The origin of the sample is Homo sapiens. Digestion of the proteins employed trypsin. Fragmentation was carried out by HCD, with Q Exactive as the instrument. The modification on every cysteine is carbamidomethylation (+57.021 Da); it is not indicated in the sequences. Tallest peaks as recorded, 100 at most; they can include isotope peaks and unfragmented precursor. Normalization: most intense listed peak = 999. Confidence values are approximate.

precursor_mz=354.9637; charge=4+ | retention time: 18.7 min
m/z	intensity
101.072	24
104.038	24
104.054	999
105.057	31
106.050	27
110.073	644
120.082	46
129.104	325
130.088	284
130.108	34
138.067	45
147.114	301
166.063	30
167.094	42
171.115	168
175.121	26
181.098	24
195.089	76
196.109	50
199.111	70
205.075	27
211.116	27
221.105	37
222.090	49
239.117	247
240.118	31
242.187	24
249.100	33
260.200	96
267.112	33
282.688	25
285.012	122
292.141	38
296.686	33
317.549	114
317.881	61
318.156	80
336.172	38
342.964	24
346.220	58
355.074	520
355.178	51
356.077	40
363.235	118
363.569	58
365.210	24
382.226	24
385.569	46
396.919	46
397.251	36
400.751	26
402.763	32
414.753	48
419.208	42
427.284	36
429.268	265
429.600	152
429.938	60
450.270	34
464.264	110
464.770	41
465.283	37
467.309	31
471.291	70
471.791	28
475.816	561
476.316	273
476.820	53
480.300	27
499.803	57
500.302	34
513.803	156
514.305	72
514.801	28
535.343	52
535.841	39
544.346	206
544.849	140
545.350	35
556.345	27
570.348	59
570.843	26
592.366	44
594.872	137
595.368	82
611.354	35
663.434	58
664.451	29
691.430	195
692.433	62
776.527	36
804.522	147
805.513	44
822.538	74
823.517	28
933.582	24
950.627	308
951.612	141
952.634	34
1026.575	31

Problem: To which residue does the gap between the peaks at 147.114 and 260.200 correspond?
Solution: The observed gap, 113.086, agrees with the residue mass of leucine or isoleucine (L/I), 113.084.

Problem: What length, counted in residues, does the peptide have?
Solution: Residue count: 12.

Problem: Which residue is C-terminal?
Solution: It is lysine (K).

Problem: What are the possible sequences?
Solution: MPTHPQRPLVLK
Confidence: 99%

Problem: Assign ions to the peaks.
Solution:
101.072 → imm Q
104.054 → imm M
105.057 → imm M iso1
110.073 → imm H
129.104 → y1-H2O
130.088 → y1-NH3
130.108 → y1-H2O iso1
147.114 → y1
171.115 → int(PT-CO)
181.098 → int(PT-H2O)
199.111 → int(PT)
221.105 → int(TH-H2O)
239.117 → int(TH)
240.118 → int(TH) iso1
242.187 → y2-H2O
260.200 → y2
317.549 → y8³⁺
317.881 → y8³⁺ iso1
336.172 → int(PTH)
363.235 → y9³⁺
363.569 → y9³⁺ iso1
382.226 → int(PQR)
396.919 → y10³⁺
397.251 → y10³⁺ iso1
427.284 → y7²⁺
429.268 → y11³⁺
429.600 → y11³⁺ iso1
429.938 → y11³⁺ iso2
467.309 → y8-NH3²⁺
475.816 → y8²⁺
476.316 → y8²⁺ iso1
476.820 → y8²⁺ iso2
544.346 → y9²⁺
544.849 → y9²⁺ iso1
545.350 → y9²⁺ iso2
592.366 → int(PQRPL)
594.872 → y10²⁺
691.430 → int(PQRPLV)
692.433 → int(PQRPLV) iso1
950.627 → y8